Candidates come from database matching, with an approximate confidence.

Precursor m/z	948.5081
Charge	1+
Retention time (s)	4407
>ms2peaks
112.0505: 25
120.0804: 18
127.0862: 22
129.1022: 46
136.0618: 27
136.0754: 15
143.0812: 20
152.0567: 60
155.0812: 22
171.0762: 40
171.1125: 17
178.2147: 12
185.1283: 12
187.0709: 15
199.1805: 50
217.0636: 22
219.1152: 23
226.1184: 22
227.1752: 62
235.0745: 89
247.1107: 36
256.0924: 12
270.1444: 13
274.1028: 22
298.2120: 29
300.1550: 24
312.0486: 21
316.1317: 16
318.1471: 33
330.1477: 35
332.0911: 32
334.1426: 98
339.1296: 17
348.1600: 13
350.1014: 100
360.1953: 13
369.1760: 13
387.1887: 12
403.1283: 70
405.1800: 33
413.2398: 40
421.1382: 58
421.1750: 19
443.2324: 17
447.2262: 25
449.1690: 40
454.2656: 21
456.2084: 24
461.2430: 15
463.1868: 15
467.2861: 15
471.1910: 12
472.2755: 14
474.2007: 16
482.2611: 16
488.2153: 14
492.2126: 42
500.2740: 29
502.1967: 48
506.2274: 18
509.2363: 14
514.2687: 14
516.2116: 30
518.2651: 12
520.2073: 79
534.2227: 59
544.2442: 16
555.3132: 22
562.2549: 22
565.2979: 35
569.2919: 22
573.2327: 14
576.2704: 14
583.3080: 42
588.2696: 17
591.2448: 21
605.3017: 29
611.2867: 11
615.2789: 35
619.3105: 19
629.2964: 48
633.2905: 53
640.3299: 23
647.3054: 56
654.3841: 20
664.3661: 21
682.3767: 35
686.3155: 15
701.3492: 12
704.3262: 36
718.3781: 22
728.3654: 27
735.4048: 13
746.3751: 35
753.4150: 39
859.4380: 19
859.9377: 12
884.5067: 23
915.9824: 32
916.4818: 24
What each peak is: 227.1752 [b2], 298.2120 [b3], 413.2398 [b4], 500.2740 [b5], 647.3054 [b6], 746.3751 [b7], 185.1283 [y2-18], 518.2651 [y5-18], 633.2905 [y6-18], 704.3262 [y7-18], 482.2611 [b5-18], 583.3080 [b6-64], 629.2964 [b6-18], 682.3767 [b7-64], 728.3654 [b7-18], 753.4150 [b8-64], 199.1805 [a2], 472.2755 [a5], 619.3105 [a6], 718.3781 [a7], 884.5067 [precursor-64]
Assignment: LLADSM[Oxidation]VAL 99%
Modifications: oxidation on M6
Chemical formula: C41H73N9O14S
Monoisotopic mass: 947.4998 Da
Explained intensity: 25%
Bond coverage: 6 of 8
Taxon: Homo sapiens
Observed mass: 947.501 Da

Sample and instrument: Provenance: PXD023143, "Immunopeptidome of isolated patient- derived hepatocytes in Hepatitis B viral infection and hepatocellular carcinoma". The sample was obtained from Homo sapiens. Conditions of this sample: extract: HLA-I bound peptides (immunoprecipitation). A protease was not used on the sample before the peptides were measured. Fragmentation: HCD; instrument: Orbitrap Fusion Lumos.